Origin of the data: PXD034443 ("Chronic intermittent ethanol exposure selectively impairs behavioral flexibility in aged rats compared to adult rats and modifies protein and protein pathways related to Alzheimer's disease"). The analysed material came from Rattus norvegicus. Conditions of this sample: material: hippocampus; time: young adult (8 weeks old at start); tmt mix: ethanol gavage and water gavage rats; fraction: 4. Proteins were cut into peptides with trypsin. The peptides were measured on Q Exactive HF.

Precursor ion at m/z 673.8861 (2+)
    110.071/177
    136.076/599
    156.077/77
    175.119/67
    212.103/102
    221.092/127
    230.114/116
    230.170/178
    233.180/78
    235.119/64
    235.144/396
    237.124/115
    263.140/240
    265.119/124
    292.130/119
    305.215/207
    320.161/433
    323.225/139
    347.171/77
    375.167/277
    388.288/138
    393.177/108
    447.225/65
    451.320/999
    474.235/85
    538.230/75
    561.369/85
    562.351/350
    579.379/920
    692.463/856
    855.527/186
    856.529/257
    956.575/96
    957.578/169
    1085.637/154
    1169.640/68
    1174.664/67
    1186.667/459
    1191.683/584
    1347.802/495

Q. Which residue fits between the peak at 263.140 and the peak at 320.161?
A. Spacing 57.021 -> glycine (G), residue mass 57.021.

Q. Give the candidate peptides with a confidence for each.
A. VYGATYLQK(tmtpro) (confidence 99%)

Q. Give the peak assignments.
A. 451.320 is y1 +K(tmtpro), 579.379 is y2 +Q, 692.463 is y3 +L, 855.527 is y4 +Y, 956.575 is y5 +T, 263.140 is b2 +VY, 320.161 is b3 +G, 561.369 is y2-H2O, 562.351 is y2-NH3, 474.235 is b5-H2O, 235.144 is a2, 212.103 is internal GAT-H2O, 221.092 is internal YG, 230.114 is internal GAT, 237.124 is internal TY-CO, 265.119 is internal TY, 292.130 is internal YGA, 393.177 is internal YGAT, 136.076 is imm(Y), 305.215 is whole tag